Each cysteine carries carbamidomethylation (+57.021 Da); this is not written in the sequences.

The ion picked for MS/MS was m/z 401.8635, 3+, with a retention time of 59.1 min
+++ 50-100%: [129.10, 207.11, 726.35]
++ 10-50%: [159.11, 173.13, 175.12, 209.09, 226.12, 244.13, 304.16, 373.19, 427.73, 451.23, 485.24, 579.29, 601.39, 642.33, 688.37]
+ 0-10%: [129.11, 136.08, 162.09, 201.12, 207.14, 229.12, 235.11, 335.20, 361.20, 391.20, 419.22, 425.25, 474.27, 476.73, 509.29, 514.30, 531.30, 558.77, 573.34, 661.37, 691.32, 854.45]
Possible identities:
- SFDKFQFER (0.99)
Theoretical neutral mass: 1202.5720 Da
Mass error: -2.8 ppm
Explained intensity: 59%
Measured neutral mass: 1202.569 Da
Order not shown by the fragments: none
Fragment assignments:
imm(R) 129.11
y1 175.12
a2 207.11
y3++ 226.12
b2 235.11
int DK 244.13
y2 304.16
int FDK 391.20
y6-NH3++ 419.22
y6++ 427.73
y3 451.23
y7-NH3++ 476.73
y7++ 485.24
y8++ 558.77
y4 579.29
y5 726.35
y6 854.45

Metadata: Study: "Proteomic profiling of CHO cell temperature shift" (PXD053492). Source organism: Cricetulus griseus. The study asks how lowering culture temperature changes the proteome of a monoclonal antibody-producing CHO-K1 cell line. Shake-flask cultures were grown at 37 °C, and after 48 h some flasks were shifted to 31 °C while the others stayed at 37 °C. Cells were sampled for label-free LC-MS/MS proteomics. The sample: strain: CHO-K1 (monoclonal antibody producing); material: cells; medium: SFM-II; treatment: temperature shift to 31 °C. Proteins were cut into peptides with trypsin. Fragment spectra were generated by HCD and measured on Orbitrap Eclipse.